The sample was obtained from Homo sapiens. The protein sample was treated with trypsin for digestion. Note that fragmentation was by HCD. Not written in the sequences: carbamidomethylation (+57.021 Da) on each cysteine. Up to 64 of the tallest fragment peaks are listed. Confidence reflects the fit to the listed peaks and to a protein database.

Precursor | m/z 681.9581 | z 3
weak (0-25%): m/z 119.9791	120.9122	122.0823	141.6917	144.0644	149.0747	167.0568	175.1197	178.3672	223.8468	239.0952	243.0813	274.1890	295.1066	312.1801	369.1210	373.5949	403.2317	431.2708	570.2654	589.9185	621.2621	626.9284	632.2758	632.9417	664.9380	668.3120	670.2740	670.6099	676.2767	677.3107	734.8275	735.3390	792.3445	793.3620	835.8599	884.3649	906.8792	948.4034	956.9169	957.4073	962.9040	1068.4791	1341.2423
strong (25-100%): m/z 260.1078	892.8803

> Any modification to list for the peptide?
The answer is no.

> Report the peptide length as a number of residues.
17 residues long.

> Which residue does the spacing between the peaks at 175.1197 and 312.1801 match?
The gap is 137.0604, which matches histidine (H), residue mass 137.0589.

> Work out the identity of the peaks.
y1 at 175.1197; b2-NH3 at 243.0813; b2 at 260.1078; y2 at 312.1801; y4 at 570.2654; y11-H2O++ at 668.3120; prec-NH3+++ at 676.2767; y11++ at 677.3107; y12++ at 734.8275; y13++ at 792.3445; y14++ at 835.8599; y15-NH3++ at 884.3649; y15++ at 892.8803; y16-NH3++ at 948.4034; y16++ at 956.9169; y9 at 1068.4791

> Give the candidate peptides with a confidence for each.
MQNSDDERPQASDEEHR
Certainty: confident, 99%
Could also be: none

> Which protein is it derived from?
RNA polymerase-associated protein LEO1 (LEO1, Q8WVC0), residues 243 to 259.

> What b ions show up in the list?
b2.

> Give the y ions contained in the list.
y1, y2, y4, y9, y11, y12, y13, y14, y15 and y16.

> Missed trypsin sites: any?
No missed sites.